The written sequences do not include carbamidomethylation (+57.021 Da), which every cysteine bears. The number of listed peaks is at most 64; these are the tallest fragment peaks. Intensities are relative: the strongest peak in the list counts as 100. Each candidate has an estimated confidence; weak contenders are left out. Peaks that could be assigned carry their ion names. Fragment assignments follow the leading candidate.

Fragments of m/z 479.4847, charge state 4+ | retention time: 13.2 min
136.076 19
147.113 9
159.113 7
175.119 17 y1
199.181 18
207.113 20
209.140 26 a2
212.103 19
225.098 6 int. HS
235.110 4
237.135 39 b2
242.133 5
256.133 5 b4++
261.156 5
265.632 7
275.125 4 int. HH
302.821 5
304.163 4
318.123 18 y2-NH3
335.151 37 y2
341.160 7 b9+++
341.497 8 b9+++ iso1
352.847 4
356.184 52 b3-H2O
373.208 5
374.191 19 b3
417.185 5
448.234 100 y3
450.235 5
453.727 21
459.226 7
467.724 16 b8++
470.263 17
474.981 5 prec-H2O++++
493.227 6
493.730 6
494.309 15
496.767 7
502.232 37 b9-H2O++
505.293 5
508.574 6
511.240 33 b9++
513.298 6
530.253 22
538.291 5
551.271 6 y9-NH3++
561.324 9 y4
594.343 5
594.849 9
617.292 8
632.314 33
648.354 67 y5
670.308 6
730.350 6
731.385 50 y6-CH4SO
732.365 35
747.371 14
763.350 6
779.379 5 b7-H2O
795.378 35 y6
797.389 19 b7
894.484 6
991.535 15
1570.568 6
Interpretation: HVHHTNAHSVM(+15.99)SLLCR (99%)
Mods: oxidation on M11; Chemical formula: C79H127N29O23S2; Theoretical neutral mass: 1913.9101 Da; Bond coverage: 12 of 15; Precursor neutral mass: 1913.910 Da; Residues the ladder does not order: H1-V2, T5-A7

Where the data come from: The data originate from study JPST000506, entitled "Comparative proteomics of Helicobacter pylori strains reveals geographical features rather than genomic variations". Cleaved with trypsin.